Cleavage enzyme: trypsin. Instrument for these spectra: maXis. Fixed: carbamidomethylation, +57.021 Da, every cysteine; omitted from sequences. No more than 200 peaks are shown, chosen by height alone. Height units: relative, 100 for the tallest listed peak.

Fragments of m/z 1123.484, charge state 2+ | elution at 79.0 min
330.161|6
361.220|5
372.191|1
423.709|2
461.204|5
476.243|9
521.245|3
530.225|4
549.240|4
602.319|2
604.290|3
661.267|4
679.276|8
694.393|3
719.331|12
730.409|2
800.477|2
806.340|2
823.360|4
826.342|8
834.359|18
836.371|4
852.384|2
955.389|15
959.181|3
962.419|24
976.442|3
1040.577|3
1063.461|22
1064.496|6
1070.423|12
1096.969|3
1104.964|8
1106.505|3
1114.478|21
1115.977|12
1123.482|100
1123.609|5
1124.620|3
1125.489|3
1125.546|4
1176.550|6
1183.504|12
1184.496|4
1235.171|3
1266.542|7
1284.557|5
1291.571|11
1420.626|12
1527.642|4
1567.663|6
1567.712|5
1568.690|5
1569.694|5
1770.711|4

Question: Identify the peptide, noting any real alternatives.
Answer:
1) TDIMSMFEDLTQDDQDSVR	confident

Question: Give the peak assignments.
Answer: 361.220 [y3], 476.243 [y4], 719.331 [y6], 834.359 [y7], 962.419 [y8], 1063.461 [y9], 1176.550 [y10], 1291.571 [y11], 1420.626 [y12], 1567.663 [y13], 330.161 [b3], 461.204 [b4], 679.276 [b6], 826.342 [b7], 955.389 [b8], 1070.423 [b9], 1183.504 [b10], 1284.557 [b11], 1527.642 [b13], 1770.711 [b15], 530.225 [b5-18], 661.267 [b6-18], 1266.542 [b11-18], 1114.478 [precursor-18^2+], 1123.482 [precursor^2+]

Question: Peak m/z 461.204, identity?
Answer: m/z 461.204: b4, the first 4 residues (TDIM), charge 1+.